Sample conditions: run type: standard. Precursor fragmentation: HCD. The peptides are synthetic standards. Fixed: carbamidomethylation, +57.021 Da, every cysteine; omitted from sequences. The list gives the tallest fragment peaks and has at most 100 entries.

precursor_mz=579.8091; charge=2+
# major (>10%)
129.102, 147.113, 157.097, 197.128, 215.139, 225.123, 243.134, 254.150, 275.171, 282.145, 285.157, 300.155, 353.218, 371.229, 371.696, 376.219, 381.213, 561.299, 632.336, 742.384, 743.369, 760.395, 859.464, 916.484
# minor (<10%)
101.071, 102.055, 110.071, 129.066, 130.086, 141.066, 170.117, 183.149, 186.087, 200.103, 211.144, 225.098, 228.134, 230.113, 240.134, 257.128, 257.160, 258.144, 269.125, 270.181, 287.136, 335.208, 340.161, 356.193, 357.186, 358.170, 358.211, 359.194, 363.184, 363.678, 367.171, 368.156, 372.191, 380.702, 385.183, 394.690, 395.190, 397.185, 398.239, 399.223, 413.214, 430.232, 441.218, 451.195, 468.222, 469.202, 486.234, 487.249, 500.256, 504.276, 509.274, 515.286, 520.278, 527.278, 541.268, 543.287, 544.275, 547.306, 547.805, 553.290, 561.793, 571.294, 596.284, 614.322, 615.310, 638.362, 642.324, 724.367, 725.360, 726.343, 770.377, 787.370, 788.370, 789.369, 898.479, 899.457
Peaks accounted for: 147.11 -> y1 +K | 275.17 -> y2 +Q | 376.22 -> y3 +T | 504.28 -> y4 +Q | 561.30 -> y5 +G | 632.34 -> y6 +A | 760.40 -> y7 +Q | 380.70 -> y7^2 | 859.46 -> y8 +V | 430.23 -> y8^2 | 916.48 -> y9 +G | 515.29 -> y10^2 +L | 243.13 -> b2 +EL | 300.16 -> b3 +G | 399.22 -> b4 +V | 527.28 -> b5 +Q | 129.10 -> y1-18 | 130.09 -> y1-17 | 257.16 -> y2-18 | 258.14 -> y2-17 | 358.21 -> y3-18 | 359.19 -> y3-17 | 487.25 -> y4-17 | 543.29 -> y5-18 | 544.28 -> y5-17 | 614.32 -> y6-18 | 615.31 -> y6-17 | 742.38 -> y7-18 | 743.37 -> y7-17 | 371.70 -> y7-18^2 | 372.19 -> y7-17^2 | 898.48 -> y9-18 | 899.46 -> y9-17 | 225.12 -> b2-18 | 282.15 -> b3-18 | 381.21 -> b4-18 | 509.27 -> b5-18 | 102.06 -> a1 | 215.14 -> a2 | 371.23 -> a4 | 571.29 -> prec-17^2 | 129.07 -> int AG | 157.10 -> int GV | 186.09 -> int GQ | 200.10 -> int QA | 228.13 -> int VQ | 230.11 -> int QT | 269.13 -> int GQT-18 | 270.18 -> int LGV | 285.16 -> int GVQ | 287.14 -> int GQT | 340.16 -> int QTQ-18 | 356.19 -> int GVQA | 358.17 -> int QTQ | 385.18 -> int QAGQ | 398.24 -> int LGVQ | 101.07 -> imm(Q)
Rank 1: ELGVQAGQTQK, firm, 99%
Formula: C48H83N15O18
Precursor error: -0.3 ppm
Measured neutral mass: 1157.604 Da
Order taken from the database: none